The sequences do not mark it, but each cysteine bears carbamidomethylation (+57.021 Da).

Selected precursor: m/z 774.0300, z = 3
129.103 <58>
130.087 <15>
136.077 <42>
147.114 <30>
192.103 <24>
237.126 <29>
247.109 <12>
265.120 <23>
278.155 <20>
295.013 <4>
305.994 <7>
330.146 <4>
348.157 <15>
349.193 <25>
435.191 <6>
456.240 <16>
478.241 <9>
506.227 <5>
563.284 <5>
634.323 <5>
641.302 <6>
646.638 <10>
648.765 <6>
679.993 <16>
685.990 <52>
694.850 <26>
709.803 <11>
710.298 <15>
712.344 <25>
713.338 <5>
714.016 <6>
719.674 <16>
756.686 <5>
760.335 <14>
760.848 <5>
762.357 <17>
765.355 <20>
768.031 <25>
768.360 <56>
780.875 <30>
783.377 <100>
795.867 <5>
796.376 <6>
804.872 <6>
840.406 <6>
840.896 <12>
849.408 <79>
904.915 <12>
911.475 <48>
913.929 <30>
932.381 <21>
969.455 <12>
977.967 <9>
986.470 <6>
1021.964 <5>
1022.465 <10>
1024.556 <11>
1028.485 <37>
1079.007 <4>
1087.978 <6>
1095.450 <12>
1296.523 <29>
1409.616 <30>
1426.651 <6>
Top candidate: YTTQEHGDYSNIKAAYEAMK (prob. 0.99)
Modified residues: none; Calculated mass: 2319.0478 Da; Matched intensity: 85%; Protein match: Spermatogenesis-associated protein 13 (SPATA13, Q96N96); Taxon: Homo sapiens
Peak assignments: 783.38 = y7 | 849.41 = y15^2+ | 129.10 = y1-H2O | 768.36 = prec-NH3^3+ | 685.99 = y18^3+ | 911.48 = y8 | 136.08 = imm(Y) | 1028.49 = y18^2+ | 147.11 = y1 | 913.93 = y16^2+ | 1409.62 = b12 | 780.88 = y14^2+ | 1296.52 = b11 | 237.13 = a2 | 694.85 = y12^2+ | 768.03 = prec-H2O^3+ | 712.34 = y6 | 349.19 = y3 | 265.12 = b2 | 932.38 = b8 | 278.16 = y2 | 719.67 = y19^3+ | 456.24 = y8^2+ | 348.16 = b3-H2O | 130.09 = y1-NH3 | 760.34 = b6 | 969.46 = y17-NH3^2+ | 247.11 = b2-H2O | 840.90 = y15-NH3^2+ | 1095.45 = b9 | 904.92 = y16-H2O^2+ | 1024.56 = y9 | 1022.47 = b18^2+ 13C | 478.24 = y4 | 977.97 = y17^2+ | 804.87 = b14^2+ | 435.19 = AAYE internal | 648.77 = b11^2+ | 796.38 = b14-H2O^2+ 13C | 641.30 = y5 | 840.41 = y15-H2O^2+ | 1021.96 = b18^2+ | 760.85 = b13-NH3^2+ | 795.87 = b14-H2O^2+ | 1079.01 = y19^2+

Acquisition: Sample from Homo sapiens. Peptides were generated by digestion with trypsin. Which fragmentation method? HCD.